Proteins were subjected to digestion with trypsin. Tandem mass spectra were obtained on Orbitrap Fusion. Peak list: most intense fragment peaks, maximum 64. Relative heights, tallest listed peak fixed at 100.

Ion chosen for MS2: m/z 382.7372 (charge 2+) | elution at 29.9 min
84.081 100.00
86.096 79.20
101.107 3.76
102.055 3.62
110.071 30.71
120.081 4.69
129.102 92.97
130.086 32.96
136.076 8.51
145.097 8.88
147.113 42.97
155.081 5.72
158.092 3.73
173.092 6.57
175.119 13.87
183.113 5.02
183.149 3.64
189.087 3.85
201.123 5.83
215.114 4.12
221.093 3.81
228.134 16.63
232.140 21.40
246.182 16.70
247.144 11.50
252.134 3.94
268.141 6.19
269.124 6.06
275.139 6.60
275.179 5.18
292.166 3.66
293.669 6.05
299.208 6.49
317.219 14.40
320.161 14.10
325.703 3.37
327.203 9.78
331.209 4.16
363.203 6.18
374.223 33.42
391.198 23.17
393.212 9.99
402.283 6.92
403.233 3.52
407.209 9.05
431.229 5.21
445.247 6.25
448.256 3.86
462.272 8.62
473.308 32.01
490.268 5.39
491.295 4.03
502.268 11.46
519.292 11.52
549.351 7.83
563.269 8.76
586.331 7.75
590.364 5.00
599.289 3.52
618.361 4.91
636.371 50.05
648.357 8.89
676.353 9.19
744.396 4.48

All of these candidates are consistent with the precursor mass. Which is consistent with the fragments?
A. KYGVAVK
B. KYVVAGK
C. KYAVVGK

Choice A (KYGVAVK).

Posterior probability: 99%
Fragment matches:
ion	m/z
y1 +K	147.113
y2 +V	246.182
y3 +A	317.219
y5 +GV	473.308
y6 +Y	636.371
b2 +KY	292.166
b4 +GV	448.256
b5 +A	519.292
b6 +V	618.361
y1-18	129.102
y1-17	130.086
y3-18	299.208
b2-17	275.139
b4-17	431.229
b5-17	502.268
a1	101.107
a5	491.295
a6	590.364
precursor-17^2+	374.223
GVA internal	228.134
YGV internal	320.161
GVAV internal	327.203
YGVA internal	391.198
K-17 immonium	84.081
Y immonium	136.076